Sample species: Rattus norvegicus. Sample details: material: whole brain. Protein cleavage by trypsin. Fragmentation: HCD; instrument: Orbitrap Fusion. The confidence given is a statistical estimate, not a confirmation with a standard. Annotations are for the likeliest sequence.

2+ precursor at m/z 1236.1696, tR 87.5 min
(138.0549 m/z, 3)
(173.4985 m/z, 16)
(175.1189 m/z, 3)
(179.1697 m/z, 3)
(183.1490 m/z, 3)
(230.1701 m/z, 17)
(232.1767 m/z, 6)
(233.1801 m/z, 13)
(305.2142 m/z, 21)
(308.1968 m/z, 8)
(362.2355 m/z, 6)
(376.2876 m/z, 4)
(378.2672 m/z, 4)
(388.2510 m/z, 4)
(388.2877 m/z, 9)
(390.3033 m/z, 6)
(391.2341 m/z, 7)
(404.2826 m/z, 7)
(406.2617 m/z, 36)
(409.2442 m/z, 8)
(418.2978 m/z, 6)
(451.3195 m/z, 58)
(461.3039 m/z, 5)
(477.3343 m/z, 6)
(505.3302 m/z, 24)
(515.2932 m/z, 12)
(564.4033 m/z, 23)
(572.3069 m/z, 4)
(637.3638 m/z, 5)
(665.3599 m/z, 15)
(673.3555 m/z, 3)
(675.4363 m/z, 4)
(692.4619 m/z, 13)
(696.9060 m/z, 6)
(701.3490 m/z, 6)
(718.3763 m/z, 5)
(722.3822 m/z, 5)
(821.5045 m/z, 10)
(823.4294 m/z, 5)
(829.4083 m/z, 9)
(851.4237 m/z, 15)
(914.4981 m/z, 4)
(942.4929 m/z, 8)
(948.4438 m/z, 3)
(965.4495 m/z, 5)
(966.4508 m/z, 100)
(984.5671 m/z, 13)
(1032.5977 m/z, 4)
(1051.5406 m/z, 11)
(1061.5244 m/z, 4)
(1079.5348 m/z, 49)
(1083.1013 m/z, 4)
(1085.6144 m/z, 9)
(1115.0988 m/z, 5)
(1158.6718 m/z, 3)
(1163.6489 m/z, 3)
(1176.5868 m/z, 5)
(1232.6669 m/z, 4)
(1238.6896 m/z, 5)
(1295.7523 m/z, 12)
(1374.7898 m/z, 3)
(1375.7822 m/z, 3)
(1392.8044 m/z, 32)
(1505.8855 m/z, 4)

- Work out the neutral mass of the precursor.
  2470.325 Da, the result of (m/z minus 1.00728) times 2.

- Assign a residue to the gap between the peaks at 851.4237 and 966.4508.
  The residue mass of aspartate (D) is 115.0269, which matches the gap of 115.0271.

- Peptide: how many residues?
  16 residues.

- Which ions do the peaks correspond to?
  451.3195: y1+ +K(+304.21); 564.4033: y2+ +L; 692.4619: y3+ +Q; 821.5045: y4+ +E; 984.5671: y5+ +Y; 1085.6144: y6+ +T; 1295.7523: y8+ +PL; 1392.8044: y9+ +P; 696.9060: y9++; 1505.8855: y10+ +L; 406.2617: b1+ +(+304.21)-T; 505.3302: b2+ +V; 665.3599: b3+ +C(+57.02); 722.3822: b4+ +G; 851.4237: b5+ +E; 966.4508: b6+ +D; 1079.5348: b7+ +L; 1176.5868: b8+ +P; 675.4363: y3-NH3+; 1374.7898: y9-H2O+; 1375.7822: y9-NH3+; 948.4438: b6-H2O+; 1061.5244: b7-H2O+; 378.2672: a1+; 477.3343: a2+; 637.3638: a3+; 823.4294: a5+; 1051.5406: a7+; 308.1968: LPP internal; 409.2442: PPLT internal; 572.3069: PPLTY internal; 701.3490: PPLTYE internal; 305.2142: cleaved tag

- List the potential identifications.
  (+304.21)-TVC(+57.02)GEDLPPLTYEQLK(+304.21)
Certainty: 99%

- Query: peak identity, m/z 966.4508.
  Peak at m/z 966.4508, assigned b6+: the first 6 residues (TVCGED), charge 1+.

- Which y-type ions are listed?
  y1, y2, y3, y4, y5, y6, y8, y9 and y10.

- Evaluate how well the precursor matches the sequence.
  Error -1.1 ppm vs. calculated m/z 1236.1710.